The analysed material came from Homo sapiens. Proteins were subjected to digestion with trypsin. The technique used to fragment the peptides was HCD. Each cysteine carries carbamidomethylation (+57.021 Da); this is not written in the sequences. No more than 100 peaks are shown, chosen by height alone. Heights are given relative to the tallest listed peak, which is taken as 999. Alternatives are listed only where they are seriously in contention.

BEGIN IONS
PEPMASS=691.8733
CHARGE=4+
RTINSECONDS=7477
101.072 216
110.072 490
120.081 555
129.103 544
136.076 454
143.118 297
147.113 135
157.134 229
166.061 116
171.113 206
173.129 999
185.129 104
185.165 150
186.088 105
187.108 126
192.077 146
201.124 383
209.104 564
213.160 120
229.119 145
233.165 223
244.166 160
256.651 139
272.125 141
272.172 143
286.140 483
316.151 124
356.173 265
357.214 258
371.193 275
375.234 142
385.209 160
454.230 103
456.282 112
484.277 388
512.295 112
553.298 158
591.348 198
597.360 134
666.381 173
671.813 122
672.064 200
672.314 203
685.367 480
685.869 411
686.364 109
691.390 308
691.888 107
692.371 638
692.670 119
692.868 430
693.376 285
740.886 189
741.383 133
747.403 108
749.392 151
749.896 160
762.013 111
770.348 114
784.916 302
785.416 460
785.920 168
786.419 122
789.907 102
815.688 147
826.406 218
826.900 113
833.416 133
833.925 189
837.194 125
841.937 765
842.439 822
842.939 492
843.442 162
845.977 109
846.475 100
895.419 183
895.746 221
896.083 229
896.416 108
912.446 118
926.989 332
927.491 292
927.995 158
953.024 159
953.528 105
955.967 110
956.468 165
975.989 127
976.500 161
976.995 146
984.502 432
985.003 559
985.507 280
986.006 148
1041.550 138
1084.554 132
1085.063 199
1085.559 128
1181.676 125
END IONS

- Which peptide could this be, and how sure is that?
  IGDVVLSIDGINAQGMTHLEAQNKIK
Confidence: confident

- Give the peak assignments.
  842.439: y15++ isotope; 841.937: y15++; 985.003: y18++ isotope; 129.103: y1-H2O+; 842.939: y15++ 2nd isotope; 110.072: imm H; 286.140: b3+; 685.367: y12++; 785.416: y14++ isotope; 984.502: y18++; 685.869: y12++ isotope; 484.277: b5+; 926.989: y17++; 784.916: y14++; 143.118: a2+; 927.491: y17++ isotope; 985.507: y18++ 2nd isotope; 371.193: internal-GDVV; 357.214: a4+; 101.072: imm Q; 171.113: b2+; 1085.063: y20++ isotope; 833.925: y15-NH3++ isotope; 740.886: y13-NH3++; 666.381: b7-H2O+; 785.920: y14++ 2nd isotope; 843.442: y15++ 3rd isotope; 385.209: b4+; 749.896: y13++ isotope; 927.995: y17++ 2nd isotope; 749.392: y13++; 986.006: y18++ 3rd isotope; 272.125: internal-GDV; 147.113: y1+; 597.360: b6+; 833.416: y15-NH3++; 741.383: y13-NH3++ isotope; 1084.554: y20++; 1085.559: y20++ 2nd isotope; 975.989: y18-NH3++; 316.151: internal-SID; 786.419: y14++ 3rd isotope; 456.282: a5+; 686.364: y12++ 2nd isotope

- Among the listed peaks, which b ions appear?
  b2, b3, b4, b5 and b6.

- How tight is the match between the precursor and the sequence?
  Compared with the calculated m/z (691.8720), the error amounts to +1.9 ppm.